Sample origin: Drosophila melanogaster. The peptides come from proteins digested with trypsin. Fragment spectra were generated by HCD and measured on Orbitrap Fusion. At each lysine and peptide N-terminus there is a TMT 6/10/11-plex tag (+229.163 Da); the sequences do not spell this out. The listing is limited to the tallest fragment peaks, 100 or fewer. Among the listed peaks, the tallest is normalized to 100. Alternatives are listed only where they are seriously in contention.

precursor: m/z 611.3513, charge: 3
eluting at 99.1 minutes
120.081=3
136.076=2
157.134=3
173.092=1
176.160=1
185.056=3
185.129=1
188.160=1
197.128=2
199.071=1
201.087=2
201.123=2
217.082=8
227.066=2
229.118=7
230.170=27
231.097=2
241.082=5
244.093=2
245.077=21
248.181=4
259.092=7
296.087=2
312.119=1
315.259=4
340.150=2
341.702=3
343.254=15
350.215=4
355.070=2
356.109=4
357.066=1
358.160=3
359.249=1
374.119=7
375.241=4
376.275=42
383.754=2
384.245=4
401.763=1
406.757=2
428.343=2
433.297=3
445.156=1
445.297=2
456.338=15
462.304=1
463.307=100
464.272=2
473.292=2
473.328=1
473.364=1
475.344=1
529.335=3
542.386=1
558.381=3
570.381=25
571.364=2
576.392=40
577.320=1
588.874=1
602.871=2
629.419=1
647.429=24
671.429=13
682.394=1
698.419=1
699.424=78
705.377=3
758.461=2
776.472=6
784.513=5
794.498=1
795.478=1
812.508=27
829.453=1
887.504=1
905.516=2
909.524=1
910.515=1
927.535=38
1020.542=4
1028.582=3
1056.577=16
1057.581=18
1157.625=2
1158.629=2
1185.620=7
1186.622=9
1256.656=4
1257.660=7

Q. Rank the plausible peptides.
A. LLNEIDEEALSK (prob. 99%)

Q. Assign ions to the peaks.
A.
376.28,y1
463.31,y2
576.39,y3
647.43,y4
776.47,y5
905.52,y6
1020.54,y7
343.25,b1
456.34,b2
570.38,b3
699.42,b4
812.51,b5
927.54,b6
1056.58,b7
1185.62,b8
1256.66,b9
359.25,y1-NH3
445.30,y2-H2O
558.38,y3-H2O
629.42,y4-H2O
758.46,y5-H2O
887.50,y6-H2O
682.39,b4-NH3
794.50,b5-H2O
795.48,b5-NH3
909.52,b6-H2O
910.52,b6-NH3
315.26,a1
428.34,a2
542.39,a3
671.43,a4
784.51,a5
1028.58,a7
1157.63,a8
157.13,int(AL-CO)
173.09,int(EA-CO)
185.13,int(AL)
201.09,int(EA)
201.12,int(LS)
217.08,int(DE-CO)
227.07,int(DE-H2O)
229.12,int(ID)
231.10,int(EE-CO)
241.08,int(EE-H2O)
244.09,int(NE)
245.08,int(DE)
259.09,int(EE)
340.15,int(EID-H2O)
356.11,int(DEE-H2O)
358.16,int(EID)
374.12,int(DEE)
445.16,int(DEEA)
230.17,whole tag
1057.58,b7 13C
1158.63,a8 13C
1186.62,b8 13C

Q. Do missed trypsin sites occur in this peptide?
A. Missed cleavages: none.